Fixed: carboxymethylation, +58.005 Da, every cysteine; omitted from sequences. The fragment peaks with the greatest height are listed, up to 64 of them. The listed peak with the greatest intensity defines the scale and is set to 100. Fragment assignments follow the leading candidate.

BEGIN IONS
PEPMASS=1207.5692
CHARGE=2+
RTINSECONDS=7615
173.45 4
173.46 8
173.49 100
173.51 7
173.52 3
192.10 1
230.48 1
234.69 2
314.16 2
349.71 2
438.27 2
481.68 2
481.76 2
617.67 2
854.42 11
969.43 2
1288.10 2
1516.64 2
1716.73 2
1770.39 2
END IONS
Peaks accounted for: {"854.42": "y7", "969.43": "y8 +D", "1516.64": "y13", "1716.73": "y15 +EA"}
Best match: FPLNLLEACSGEIDPQFGYSR
Estimated confidence: 60%
Next best: something unlisted, probability 40%
Precursor neutral mass: 2413.124 Da

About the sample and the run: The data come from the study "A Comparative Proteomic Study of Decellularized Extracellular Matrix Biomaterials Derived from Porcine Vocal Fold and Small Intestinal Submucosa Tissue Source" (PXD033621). The sample was sourced from Sus scrofa. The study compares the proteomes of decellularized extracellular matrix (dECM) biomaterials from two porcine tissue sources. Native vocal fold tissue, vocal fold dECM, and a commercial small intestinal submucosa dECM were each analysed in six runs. Recorded for this sample: material: vocal fold; treatment: decellularized. Digestion of the proteins employed trypsin. Acquisition instrument: Orbitrap Fusion.